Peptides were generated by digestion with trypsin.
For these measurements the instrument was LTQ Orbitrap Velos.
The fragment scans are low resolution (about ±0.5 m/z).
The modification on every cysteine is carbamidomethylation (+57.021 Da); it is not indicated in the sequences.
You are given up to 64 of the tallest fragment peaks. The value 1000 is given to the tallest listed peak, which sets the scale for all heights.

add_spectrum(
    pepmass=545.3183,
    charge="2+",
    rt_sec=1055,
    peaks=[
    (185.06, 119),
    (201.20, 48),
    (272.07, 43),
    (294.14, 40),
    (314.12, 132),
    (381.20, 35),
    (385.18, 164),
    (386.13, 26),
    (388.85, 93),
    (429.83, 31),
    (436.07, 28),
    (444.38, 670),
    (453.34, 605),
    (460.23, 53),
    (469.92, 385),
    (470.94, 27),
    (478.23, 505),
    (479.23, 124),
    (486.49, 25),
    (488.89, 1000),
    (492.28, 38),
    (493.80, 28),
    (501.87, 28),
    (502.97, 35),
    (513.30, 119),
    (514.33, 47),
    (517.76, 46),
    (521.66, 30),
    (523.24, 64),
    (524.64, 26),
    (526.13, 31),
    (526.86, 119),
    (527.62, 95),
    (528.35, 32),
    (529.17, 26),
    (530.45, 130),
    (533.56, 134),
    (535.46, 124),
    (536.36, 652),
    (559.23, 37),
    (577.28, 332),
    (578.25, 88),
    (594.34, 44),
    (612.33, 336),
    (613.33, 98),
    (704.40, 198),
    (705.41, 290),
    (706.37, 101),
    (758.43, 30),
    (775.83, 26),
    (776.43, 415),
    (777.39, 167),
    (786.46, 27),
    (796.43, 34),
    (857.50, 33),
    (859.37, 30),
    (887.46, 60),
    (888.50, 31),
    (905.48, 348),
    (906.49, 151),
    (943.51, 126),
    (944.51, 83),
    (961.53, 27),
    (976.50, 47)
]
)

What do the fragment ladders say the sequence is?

The 2+ precursor at m/z 545.3183 corresponds to a neutral mass of 1088.622 Da.

Starting from water plus a proton (19.018), the y series reads from the C-terminus:
y2 294.14: +275.12 = possibly C(+57.02) + D, or F + K/Q, or K/Q + M(+15.99)
y3 381.20: +87.06 = S
y4 478.23: +97.03 = P
y5 577.28: +99.05 = V
y6 705.41: +128.13 = K/Q
y7 776.43: +71.02 = A
y8 905.48: +129.05 = E
y9 976.50: +71.02 = A
Subtracting the last y ion from MH+: 113.13 = L/I

From a start of one proton (1.007), the b ions read from the N-terminal end:
b2 185.06: +184.05 = possibly A + L/I, or P + S
b3 314.12: +129.06 = E
b4 385.18: +71.06 = A
b5 513.30: +128.12 = K/Q
b6 612.33: +99.03 = V
b8 796.43: +184.10 = possibly A + L/I, or P + S
b9 943.51: +147.08 = F
Delta mass, final b ion to full peptide (MH+ minus water): 128.11 = K/Q

Answer: the peptide is IAEAKVPSFK, with calculated mass 1088.623 Da. The mass differences alone cannot distinguish L from I or K from Q.

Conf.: high, 99%
Peaks accounted for: y2 at 294.14 | y3 at 381.20 | y4 at 478.23 | y5 at 577.28 | y6 at 705.41 | y7 at 776.43 | y7(2+) at 388.85 | y8 at 905.48 | y8(2+) at 453.34 | y9 at 976.50 | y9(2+) at 488.89 | b2 at 185.06 | b3 at 314.12 | b4 at 385.18 | b5 at 513.30 | b6 at 612.33 | b8 at 796.43 | b9 at 943.51 | y4-H2O at 460.23 | y5-H2O at 559.23 | y7-H2O at 758.43 | y8-H2O at 887.46 | y8-H2O(2+) at 444.38 | b6-H2O at 594.34 | p-H2O(2+) at 536.36 | b4 iso1 at 386.13 | y4 iso1 at 479.23 | b5 iso1 at 514.33 | y5 iso1 at 578.25 | b6 iso1 at 613.33 | y6 iso1 at 706.37 | y7 iso1 at 777.39 | y8 iso1 at 906.49 | b9 iso1 at 944.51